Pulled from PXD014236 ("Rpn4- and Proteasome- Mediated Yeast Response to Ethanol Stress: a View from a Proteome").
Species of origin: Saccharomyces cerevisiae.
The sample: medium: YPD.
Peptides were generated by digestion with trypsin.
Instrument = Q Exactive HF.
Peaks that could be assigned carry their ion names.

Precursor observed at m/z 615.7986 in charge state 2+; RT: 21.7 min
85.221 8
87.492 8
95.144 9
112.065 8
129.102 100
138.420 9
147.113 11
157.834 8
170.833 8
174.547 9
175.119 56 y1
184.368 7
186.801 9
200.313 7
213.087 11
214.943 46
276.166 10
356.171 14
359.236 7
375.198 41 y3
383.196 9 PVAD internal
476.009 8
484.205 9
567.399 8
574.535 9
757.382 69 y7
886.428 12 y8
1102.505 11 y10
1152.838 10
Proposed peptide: KTDEPVADAER
ID confidence: 0.99
Formula: C50H83N15O21
Precursor mass error: -5.0 ppm
Share of listed intensity explained: 37%
Neutral mass: 1229.583 Da
Residues whose order the peaks leave open: T2-D3, P5-D8, A9-E10